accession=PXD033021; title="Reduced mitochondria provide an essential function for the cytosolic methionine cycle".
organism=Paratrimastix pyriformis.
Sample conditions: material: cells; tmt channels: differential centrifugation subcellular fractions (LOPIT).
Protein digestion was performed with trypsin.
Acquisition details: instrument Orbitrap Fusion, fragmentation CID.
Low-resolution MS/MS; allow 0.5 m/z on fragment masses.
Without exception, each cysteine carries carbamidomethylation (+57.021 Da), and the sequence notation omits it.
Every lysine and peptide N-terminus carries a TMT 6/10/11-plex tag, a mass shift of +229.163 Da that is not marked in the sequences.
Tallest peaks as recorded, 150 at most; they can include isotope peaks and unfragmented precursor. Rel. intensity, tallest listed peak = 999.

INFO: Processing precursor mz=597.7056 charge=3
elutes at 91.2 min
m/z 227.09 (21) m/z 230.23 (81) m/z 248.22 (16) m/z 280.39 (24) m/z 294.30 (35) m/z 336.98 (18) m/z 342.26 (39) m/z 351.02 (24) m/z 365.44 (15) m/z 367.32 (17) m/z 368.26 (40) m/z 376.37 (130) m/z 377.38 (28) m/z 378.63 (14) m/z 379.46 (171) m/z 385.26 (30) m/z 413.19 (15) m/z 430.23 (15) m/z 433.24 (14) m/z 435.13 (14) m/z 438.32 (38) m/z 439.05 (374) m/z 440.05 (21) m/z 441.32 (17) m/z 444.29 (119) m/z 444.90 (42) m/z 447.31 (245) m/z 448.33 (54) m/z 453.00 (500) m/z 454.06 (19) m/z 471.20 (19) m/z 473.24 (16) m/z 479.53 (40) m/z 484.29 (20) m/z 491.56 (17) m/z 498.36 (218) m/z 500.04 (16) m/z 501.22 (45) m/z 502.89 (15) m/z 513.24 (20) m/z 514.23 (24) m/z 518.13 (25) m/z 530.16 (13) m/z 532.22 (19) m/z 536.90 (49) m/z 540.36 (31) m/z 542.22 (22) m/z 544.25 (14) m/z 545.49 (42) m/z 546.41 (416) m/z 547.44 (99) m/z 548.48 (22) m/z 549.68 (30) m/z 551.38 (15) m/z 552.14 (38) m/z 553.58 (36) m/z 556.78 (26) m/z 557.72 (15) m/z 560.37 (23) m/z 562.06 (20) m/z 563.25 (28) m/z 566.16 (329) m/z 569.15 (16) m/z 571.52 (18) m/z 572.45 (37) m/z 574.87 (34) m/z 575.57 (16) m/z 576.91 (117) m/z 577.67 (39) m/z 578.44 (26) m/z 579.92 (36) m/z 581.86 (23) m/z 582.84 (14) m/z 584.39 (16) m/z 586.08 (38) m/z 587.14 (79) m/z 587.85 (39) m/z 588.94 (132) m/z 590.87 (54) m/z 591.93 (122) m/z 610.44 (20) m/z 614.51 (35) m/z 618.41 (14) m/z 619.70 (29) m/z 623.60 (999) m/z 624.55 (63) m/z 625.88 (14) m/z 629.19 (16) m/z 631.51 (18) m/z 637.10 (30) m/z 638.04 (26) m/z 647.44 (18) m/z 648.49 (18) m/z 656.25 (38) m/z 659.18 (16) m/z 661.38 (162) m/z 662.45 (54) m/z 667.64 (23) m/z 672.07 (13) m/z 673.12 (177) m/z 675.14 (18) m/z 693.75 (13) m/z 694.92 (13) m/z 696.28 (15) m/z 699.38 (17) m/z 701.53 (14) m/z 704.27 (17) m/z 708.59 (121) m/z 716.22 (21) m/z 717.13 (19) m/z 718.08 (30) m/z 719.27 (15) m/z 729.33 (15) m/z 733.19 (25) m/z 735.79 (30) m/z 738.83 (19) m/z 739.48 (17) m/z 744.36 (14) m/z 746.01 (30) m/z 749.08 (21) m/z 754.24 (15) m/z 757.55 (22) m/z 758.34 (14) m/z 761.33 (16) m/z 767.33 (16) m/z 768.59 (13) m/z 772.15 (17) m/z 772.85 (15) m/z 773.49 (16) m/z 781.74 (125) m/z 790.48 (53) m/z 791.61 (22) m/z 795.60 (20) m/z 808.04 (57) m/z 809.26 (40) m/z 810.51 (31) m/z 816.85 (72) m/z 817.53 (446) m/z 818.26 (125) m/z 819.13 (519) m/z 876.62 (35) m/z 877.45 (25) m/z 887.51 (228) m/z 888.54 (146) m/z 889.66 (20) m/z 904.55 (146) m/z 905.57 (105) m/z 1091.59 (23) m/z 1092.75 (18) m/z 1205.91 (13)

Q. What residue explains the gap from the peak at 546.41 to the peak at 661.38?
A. Observed 114.97, residue mass 115.03, matched to aspartate (D).

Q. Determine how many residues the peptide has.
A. 10 residues in total.

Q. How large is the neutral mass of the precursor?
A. The value is 1790.095 Da, the product of (m/z − 1.00728) and 3.

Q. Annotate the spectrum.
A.
623.60	b7^2
453.00	b4^2
546.41	y3
566.16	b6^2
447.31	y2
887.51	y6
673.12	b8^2
379.46	b3^2
661.38	y4
888.54	y6 iso1
904.55	b4
376.37	y1
591.93	p-18^3
708.59	b9^2
444.29	y6^2
905.57	b4 iso1
547.44	y3 iso1
662.45	y4 iso1
448.33	y2 iso1
790.48	y5
377.38	y1 iso1
1091.59	y8
757.55	b3
791.61	y5 iso1
1092.75	y8 iso1

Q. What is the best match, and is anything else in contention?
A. KLGFPEDVAK (0.99)

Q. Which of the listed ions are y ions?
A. y1, y2, y3, y4, y5, y6 and y8.

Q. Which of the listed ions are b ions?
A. b3, b4, b6, b7, b8 and b9.

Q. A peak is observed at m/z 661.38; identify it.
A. The ion at m/z 661.38 is y4, corresponding to the last 4 residues (DVAK), charge 1+.